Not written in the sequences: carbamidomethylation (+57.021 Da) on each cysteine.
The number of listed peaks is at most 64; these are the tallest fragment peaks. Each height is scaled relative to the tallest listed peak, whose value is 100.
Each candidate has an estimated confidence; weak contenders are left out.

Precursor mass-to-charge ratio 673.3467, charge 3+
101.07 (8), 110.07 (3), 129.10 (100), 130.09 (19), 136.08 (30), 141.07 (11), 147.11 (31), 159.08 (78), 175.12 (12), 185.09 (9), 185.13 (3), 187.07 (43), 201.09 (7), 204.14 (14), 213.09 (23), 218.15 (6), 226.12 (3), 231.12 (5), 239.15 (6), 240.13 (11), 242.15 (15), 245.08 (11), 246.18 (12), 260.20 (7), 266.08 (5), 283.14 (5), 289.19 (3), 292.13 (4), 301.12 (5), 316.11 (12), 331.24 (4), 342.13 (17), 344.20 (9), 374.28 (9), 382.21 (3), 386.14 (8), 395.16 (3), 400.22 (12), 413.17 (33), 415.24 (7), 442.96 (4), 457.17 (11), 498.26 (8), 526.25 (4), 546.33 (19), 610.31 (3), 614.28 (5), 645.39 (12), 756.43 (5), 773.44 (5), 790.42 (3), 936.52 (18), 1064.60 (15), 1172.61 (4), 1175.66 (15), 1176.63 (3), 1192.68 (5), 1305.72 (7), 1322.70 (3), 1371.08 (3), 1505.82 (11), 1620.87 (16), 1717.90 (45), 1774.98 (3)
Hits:
#1 DANPDEALQKYQVGDKVK - near certain, 99%
Modifications: none
Formula: C87H140N24O31
Precursor mass error: +3.3 ppm
Share of listed intensity explained: 79%
Backbone bonds with an ion: 13 of 17
Observed mass: 2017.018 Da
Identified fragments:
129.10  y1-H2O
159.08  a2
1717.90  y15
187.07  b2
413.17  int. PDEA
147.11  y1
136.08  imm(Y)
213.09  int. PD
546.33  y5
130.09  y1-NH3
936.52  y8
342.13  int. PDE
1620.87  y14
1175.66  y10-NH3
1064.60  y9
242.15  int. LQ
316.11  int. DEA
246.18  y2
400.22  int. VGDK
645.39  y6
1505.82  y13
245.08  int. DE
185.09  int. PD-CO
374.28  y3
101.07  imm(Q)
201.09  int. EA
756.43  y7-NH3
614.28  b11-H2O^2
283.14  int. ANP
301.12  b3
773.44  y7
1192.68  y10
526.25  int. PDEAL
292.13  int. YQ
185.13  int. AL

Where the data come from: Recorded for this sample: material: cell pellet. Digest: trypsin. Mass spectrometer: Q Exactive.